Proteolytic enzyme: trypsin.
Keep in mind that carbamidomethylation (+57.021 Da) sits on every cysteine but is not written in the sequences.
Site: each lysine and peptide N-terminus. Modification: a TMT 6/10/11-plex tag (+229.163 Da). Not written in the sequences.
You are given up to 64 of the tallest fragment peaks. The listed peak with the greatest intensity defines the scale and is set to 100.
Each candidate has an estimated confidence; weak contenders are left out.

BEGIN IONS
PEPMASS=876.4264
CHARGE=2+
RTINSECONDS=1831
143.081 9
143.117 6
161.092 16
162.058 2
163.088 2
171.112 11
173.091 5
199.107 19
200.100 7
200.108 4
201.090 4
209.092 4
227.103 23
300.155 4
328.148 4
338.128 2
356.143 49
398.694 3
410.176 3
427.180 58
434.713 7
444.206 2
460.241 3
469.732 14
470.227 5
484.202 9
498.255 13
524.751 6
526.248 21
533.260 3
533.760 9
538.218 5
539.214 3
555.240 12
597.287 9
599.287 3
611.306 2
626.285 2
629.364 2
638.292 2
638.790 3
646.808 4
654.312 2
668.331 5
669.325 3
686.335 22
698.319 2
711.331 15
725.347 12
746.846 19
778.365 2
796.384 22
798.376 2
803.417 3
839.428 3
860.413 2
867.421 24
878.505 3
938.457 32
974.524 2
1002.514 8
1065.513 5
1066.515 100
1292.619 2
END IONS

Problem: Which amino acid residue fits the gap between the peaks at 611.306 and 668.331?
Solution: The gap amounts to 57.025; the matching residue is glycine (G) at residue mass 57.021.

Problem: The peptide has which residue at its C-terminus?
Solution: Alanine [A].

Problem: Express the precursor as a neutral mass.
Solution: 1750.838 Da, i.e. (m/z − 1.00728) × 2.

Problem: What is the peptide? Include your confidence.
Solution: {"SM(ox)FGGAAAQPEEAVAA": "almost certain, 99%"}

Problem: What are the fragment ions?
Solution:
mz,ion
143.081,y2-H2O
161.092,y2
300.155,internal EAV
356.143,internal PEE
427.180,internal PEEA
460.241,y5
484.202,internal QPEE
526.248,internal PEEAV
597.287,internal PEEAVA
611.306,b3
668.331,b4
686.335,y7
725.347,b5
796.384,b6
803.417,b7-CH4SO
839.428,a7
867.421,b7
938.457,b8
1002.514,b9-CH4SO
1066.515,b9
1292.619,b11